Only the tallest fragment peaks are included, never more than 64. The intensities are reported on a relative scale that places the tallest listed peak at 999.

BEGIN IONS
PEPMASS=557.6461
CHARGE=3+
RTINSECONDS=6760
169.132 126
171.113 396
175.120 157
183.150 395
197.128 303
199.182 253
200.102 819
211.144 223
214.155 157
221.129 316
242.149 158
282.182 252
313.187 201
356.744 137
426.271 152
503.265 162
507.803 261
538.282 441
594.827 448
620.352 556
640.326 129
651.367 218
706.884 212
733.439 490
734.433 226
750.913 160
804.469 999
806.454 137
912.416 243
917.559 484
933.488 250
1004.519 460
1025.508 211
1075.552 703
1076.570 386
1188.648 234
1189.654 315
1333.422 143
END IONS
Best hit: GIAQIIAAQEEMLRK
Confidence: 99%
Elemental formula: C72H127N21O22S | Calculated mass: 1669.9185 Da | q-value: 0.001 | Precursor neutral mass: 1669.916 Da | Order not shown by the fragments: G1-I2, Q9-K15
Assigned peaks: 171.113 b2 | 214.155 a3 | 242.149 b3 | 313.187 IAQ internal | 426.271 IAQI internal | 538.282 y9 2+ | 594.827 y10 2+ | 651.367 y11 2+ | 706.884 y12-NH3 2+ | 750.913 y13 2+ | 933.488 y7 | 1004.519 y8 | 1075.552 y9 | 1188.648 y10 | 1189.654 y10 isotope

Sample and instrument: The sample material stems from Mus musculus. The proteins had been digested by trypsin. The instrument was Orbitrap Exploris 480, and the fragmentation method was HCD.